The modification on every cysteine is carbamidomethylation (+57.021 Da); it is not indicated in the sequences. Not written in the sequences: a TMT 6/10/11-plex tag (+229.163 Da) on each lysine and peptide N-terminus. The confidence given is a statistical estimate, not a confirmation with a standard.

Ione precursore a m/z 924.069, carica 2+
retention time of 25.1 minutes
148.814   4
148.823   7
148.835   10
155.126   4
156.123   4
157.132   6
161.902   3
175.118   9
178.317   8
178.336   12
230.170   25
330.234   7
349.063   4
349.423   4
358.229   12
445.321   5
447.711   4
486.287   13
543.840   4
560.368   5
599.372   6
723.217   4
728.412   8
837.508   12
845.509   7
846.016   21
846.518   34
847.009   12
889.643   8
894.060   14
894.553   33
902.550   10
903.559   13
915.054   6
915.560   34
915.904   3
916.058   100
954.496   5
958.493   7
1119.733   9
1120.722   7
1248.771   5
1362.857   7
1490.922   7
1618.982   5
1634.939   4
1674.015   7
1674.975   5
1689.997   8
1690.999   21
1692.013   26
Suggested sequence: QQLETEKKR, 0.99
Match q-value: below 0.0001 | Observed mass: 1846.123 Da | Order not shown by the fragments: T5-E6
Peak labels: y1+ at 175.12, whole tag at 230.17, a1+ at 330.23, b1+ at 358.23, b2+ at 486.29, y5++ at 560.37, b3+ at 599.37, b4+ at 728.41, y3+ at 889.64, precursor-H2O++ at 915.05, precursor-NH3++ at 915.56, b6+ at 958.49, y5+ at 1119.73, y6+ at 1248.77

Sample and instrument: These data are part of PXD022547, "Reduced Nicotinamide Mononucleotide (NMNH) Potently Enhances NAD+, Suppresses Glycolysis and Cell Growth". Taxon: Homo sapiens. Recorded for this sample: material: cultured cells. Cleavage enzyme: trypsin. Spectra were acquired by HCD fragmentation; the instrument was Orbitrap Fusion Lumos.